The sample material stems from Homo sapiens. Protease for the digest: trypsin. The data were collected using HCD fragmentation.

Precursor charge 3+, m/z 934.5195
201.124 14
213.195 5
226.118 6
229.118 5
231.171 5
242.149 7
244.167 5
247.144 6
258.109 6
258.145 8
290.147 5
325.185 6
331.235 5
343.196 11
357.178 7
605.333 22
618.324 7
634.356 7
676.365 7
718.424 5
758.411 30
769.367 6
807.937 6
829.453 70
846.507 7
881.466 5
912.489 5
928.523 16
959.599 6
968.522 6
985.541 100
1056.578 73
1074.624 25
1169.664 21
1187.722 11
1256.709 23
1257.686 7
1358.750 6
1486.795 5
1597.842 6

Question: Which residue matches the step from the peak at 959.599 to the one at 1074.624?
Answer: The residue matching the gap of 115.025 is aspartate (D), residue mass 115.027.

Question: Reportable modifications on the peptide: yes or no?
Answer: The answer is no.

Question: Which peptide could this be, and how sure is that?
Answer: VFTKGTVLLDLQETSLAGVANQLLDR
Est. probability: 99%

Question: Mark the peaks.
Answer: 201.12 is int(TV), 229.12 is int(LD), 242.15 is int(LQ), 247.14 is b2, 258.11 is int(QE), 258.15 is int(GTV), 290.15 is y2, 357.18 is int(DLQ), 634.36 is b6, 758.41 is y6, 807.94 is y15++, 829.45 is y7, 846.51 is b8, 928.52 is y8, 959.60 is b9, 968.52 is y9-NH3, 985.54 is y9, 1056.58 is y10, 1074.62 is b10, 1169.66 is y11, 1187.72 is b11, 1256.71 is y12, 1486.80 is y14, 1597.84 is y15-NH3

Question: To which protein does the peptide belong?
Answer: Band 3 anion transport protein (SLC4A1, P02730), residues 113 to 138.

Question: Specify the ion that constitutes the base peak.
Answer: m/z 985.541 is y9: the last 9 residues (GVANQLLDR), charge 1+.